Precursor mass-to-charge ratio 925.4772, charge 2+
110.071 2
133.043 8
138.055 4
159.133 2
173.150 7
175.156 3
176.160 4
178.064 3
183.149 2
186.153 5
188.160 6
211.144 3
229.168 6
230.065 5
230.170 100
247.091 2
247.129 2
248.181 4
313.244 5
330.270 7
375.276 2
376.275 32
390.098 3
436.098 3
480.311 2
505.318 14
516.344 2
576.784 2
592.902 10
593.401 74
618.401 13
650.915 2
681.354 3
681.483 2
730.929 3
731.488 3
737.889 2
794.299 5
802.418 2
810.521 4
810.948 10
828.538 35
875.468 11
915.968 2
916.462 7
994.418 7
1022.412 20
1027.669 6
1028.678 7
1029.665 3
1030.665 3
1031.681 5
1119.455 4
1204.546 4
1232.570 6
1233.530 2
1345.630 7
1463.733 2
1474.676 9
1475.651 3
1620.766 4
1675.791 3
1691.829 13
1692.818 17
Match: (tmt)-EC(cam)C(cam)DK(succ)PLLEK(tmt)
Assignment confidence: 90%
Modifications: a TMT 6/10/11-plex tag on the N-terminus, carbamidomethylation on C2, carbamidomethylation on C3, succinylation on K5 and a TMT 6/10/11-plex tag on K10; Calculated mass: 1848.9367 Da; Backbone bonds with an ion: 6 of 9; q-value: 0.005; From protein: Albumin (ALB, P02769); Observed mass: 1848.940 Da; Order not shown by the fragments: E1-D4
Ions assigned:
230.17  whole tag
828.54  y5
376.28  y1
1022.41  b5
505.32  y2
618.40  y3
1474.68  b9
133.04  imm(C(cam))
994.42  a5
916.46  precursor-H2O++
1345.63  b8
794.30  b4
1119.46  b6
810.52  y5-H2O
436.10  int(C(cam)C(cam)D)
731.49  y4

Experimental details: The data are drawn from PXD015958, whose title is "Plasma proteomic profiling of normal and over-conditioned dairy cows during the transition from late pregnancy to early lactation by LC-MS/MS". The analysed material came from Bos taurus. Recorded for this sample: strain: Holstein; material: blood plasma. Digestion: trypsin. Acquired on Q Exactive Plus.